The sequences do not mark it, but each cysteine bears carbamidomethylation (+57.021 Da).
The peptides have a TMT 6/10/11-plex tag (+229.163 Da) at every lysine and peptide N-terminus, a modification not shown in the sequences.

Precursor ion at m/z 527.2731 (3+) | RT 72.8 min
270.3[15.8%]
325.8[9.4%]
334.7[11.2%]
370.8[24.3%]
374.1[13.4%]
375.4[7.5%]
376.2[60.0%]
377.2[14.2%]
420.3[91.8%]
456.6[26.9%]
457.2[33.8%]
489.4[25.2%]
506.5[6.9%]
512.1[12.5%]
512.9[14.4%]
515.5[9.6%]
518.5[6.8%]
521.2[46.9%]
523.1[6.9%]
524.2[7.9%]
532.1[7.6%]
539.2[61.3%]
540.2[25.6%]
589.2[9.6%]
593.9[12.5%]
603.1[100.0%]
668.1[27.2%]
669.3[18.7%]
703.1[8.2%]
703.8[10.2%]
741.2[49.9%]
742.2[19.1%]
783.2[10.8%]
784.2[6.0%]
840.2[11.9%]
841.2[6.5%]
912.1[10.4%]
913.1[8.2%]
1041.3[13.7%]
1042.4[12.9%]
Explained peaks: y3²⁺ or b3²⁺ (334.7); y1 (376.2); y1 iso1 (377.2); y5²⁺ or b5²⁺ (456.6); b2-NH3 (523.1); y2 (539.2); b7²⁺ (603.1); y3 or b3 (668.1); b4 (783.2); b4 iso1 (784.2); y5 or b5 (912.1); b6 (1041.3)
Top hit: YFQDEEYK - 99%
Modifications: only the fixed ones | Molecular formula: C68[13C]8H108N12[15N]2O22 | Mass error: +0.2 ppm | Matched intensity: 40% | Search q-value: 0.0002 | Precursor neutral mass: 1578.797 Da

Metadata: Sample from Mus musculus. Digestion was done with trypsin. Spectra were acquired by CID fragmentation. Fragment m/z values are accurate only to about 0.5.